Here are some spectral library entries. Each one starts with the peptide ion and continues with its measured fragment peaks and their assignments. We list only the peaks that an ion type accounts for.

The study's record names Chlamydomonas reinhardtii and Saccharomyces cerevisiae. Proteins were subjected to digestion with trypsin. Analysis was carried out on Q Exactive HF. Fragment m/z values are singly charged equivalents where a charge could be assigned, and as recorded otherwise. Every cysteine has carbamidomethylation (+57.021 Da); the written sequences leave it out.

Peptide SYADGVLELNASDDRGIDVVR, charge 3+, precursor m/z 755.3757
```
158.093 <57> "y1-NH3"
175.119 <353> "y1"
185.165 <322> "internal VL-CO"
187.072 <63> "internal AD"
200.141 <62> "internal LN-CO"
213.161 <118> "internal VL"
215.139 <52> "internal LE-CO"
223.108 <927> "a2"
228.135 <116> "internal LN"
243.134 <45> "internal LE"
244.094 <79> "internal ADG"
251.103 <370> "b2"
272.125 <55> "internal DGV"
373.256 <254> "y3"
658.836 <95> "y12^2+"
779.896 <133> "y14^2+"
780.391 <154> "y14^2+ 13C"
929.514 <144> "y8"
998.519 <94> "y19-H2O^2+"
1299.621 <117> "y12-NH3"
1429.733 <254> "y13"
1671.867 <1000> "y15"
1770.945 <174> "y16"
1827.970 <542> "y17"
1942.981 <416> "y18"
2014.025 <762> "y19"
```
How sure: 99%